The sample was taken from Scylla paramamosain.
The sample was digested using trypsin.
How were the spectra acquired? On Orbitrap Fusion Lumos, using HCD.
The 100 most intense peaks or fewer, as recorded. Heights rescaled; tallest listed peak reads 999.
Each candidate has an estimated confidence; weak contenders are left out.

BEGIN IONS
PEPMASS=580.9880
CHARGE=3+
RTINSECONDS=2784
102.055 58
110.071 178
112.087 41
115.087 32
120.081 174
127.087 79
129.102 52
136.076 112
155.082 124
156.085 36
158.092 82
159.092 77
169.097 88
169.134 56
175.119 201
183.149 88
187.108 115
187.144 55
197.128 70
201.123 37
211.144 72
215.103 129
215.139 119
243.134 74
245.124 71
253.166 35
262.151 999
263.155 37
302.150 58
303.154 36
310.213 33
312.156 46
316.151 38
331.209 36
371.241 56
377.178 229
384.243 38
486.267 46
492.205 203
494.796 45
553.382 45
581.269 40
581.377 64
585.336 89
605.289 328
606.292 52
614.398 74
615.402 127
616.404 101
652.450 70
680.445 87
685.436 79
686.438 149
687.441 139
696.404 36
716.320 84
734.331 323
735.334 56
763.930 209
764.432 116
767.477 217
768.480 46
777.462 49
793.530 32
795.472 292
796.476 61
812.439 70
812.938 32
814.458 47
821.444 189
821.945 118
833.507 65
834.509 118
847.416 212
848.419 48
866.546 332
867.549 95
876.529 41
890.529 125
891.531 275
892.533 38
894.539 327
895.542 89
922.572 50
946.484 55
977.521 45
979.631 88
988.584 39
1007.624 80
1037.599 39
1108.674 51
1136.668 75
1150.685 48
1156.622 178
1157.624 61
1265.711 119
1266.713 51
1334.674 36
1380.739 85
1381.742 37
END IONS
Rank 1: VDTIRPLVLELDDSR (confident)
Modified residues: none
Theoretical neutral mass: 1739.9418 Da
Share of listed intensity explained: 66%
Source protein: beta-mannosidase (O3P69_005403, A0AAW0UAF3)
Species: Scylla paramamosain
Measured neutral mass: 1739.942 Da
Peptide ends: one end was not made by the enzyme
Residues whose order the peaks leave open: I4-R5, P6-L7
Marked peaks:
262.151	y2
866.546	a8
605.289	y5
894.539	b8
734.331	y6
795.472	b7
377.178	y3
767.477	a7
847.416	y7
763.930	y13²⁺
492.205	y4
175.119	y1
821.444	y14²⁺
1156.622	y10
215.103	b2
215.139	int(TI)
821.945	y14²⁺ iso1
764.432	y13²⁺ iso1
187.108	a2
867.549	a8 iso1
585.336	b5
895.542	b8 iso1
979.631	a9
183.149	int(PL-CO)
716.320	y6-H2O
158.092	y1-NH3
1007.624	b9
1136.668	b10
243.134	int(LE)
211.144	int(PL)
245.124	y2-NH3
812.439	y14-H2O²⁺
197.128	int(TI-H2O)
1157.624	y10 iso1
796.476	b7 iso1
102.055	imm. E
371.241	int(TIR)
735.334	y6 iso1
187.144	int(TI-CO)
946.484	y8
606.292	y5 iso1
1108.674	a10
777.462	b7-H2O
848.419	y7 iso1
768.480	a7 iso1
486.267	int(DTIR)
876.529	b8-H2O
112.087	imm. R-NH3
316.151	b3
263.155	y2 iso1
310.213	int(PLV)
812.938	y14-H2O²⁺ iso1